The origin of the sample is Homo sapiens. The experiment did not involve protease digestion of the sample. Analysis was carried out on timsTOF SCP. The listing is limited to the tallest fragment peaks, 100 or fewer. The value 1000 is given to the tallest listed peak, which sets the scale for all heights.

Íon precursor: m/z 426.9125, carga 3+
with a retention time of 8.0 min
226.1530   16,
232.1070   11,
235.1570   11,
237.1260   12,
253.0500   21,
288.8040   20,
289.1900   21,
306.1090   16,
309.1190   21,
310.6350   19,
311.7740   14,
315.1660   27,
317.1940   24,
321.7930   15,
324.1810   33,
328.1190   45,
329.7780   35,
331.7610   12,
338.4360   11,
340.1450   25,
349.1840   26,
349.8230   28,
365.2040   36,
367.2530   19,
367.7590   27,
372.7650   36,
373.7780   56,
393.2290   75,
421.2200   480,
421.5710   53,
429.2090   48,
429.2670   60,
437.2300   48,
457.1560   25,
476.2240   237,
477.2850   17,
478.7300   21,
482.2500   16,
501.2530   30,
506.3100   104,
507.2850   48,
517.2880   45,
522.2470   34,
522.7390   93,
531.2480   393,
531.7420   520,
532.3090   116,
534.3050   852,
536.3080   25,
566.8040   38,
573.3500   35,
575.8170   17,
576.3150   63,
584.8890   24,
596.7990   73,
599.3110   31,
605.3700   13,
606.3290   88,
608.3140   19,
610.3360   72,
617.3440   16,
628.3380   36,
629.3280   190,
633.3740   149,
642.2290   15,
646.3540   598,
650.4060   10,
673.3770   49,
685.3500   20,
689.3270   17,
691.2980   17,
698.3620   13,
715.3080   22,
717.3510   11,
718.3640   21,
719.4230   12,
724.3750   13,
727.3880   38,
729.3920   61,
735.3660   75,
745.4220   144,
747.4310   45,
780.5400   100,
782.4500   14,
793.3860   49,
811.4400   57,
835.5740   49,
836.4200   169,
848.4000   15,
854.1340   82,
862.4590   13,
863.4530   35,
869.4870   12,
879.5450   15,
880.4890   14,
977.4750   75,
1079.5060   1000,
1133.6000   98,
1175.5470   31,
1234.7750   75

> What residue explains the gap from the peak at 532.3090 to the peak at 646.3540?
A difference of 114.0450 is observed; it matches asparagine (N), residue mass 114.0429.

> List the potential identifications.
RTYLVNDKAAK 99%

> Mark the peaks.
289.1900 (y3); 532.3090 (y5); 646.3540 (y6); 745.4220 (y7); 421.2200 (b3); 534.3050 (b4); 633.3740 (b5); 317.1940 (b5^2); 747.4310 (b6); 862.4590 (b7); 566.8040 (b10^2); 628.3380 (y6-H2O); 629.3280 (y6-NH3); 315.1660 (y6-NH3^2); 517.2880 (b4-NH3); 729.3920 (b6-H2O); 365.2040 (b6-H2O^2); 393.2290 (a3); 506.3100 (a4); 605.3700 (a5); 719.4230 (a6); 429.2090 (internal-NDKA)

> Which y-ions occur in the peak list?
y3, y5, y6 and y7.

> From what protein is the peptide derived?
Proton-coupled zinc antiporter SLC30A8 (SLC30A8, Q8IWU4), residues 6 to 16.